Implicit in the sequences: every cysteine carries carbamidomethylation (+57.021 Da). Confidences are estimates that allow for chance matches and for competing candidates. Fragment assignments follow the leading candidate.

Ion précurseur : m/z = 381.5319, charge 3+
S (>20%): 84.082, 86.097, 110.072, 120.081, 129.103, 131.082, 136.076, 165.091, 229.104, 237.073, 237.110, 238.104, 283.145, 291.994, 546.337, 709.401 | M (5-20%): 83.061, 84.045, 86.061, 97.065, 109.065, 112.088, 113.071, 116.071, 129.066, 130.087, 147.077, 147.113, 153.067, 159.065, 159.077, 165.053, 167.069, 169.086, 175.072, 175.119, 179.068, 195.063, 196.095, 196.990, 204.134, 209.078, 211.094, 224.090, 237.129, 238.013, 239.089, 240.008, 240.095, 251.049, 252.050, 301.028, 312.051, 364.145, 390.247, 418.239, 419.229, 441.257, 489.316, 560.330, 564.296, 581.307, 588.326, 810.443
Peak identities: immonium K-NH3 at 84.082 | immonium R-NH3 at 112.088 | y1-H2O+ at 129.103 | y1-NH3+ at 130.087 | a2+ at 131.082 | immonium Y at 136.076 | y1+ at 147.113 | b2+ at 159.077 | y3+ at 390.247 | y4+ at 489.316 | y5+ at 546.337 | y6+ at 709.401 | y7+ at 810.443
Candidates:
  ASSSTYGVSRK	0.99
Mods: none; Elemental formula: C47H79N15O18; Calculated mass: 1141.5728 Da; Explained intensity: 34%; Protein match: Putative TonB-dependent siderophore receptor (NITMOv2_3447, A0A0K2GG49); Protein positions: 140-150; Species: Nitrospira moscoviensis; Residues the ladder does not order: A1-S2, S9-R10

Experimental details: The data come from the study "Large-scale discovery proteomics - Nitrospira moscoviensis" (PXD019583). The specimen is from Nitrospira moscoviensis. Soluble proteins: bead/sonication lysis, TCA precipitation, urea, DTT/IAM, trypsin, high pH RP fractionation (8 fractions). Membranes: French press, ultracentrifugation, DDM solubilisation, LysC/trypsin/chymotrypsin digests, Oasis HLB. Nano-LC DDA on Q Exactive Plus, duplicate injections. The sample: strain: M-1; genome: NZ_CP011801.1; material: cells; medium: NOB mineral salts medium with nitrite; setting: membrane bioreactor, steady state; extract: membrane protein fraction (DDM solubilised). Digestion was done with trypsin.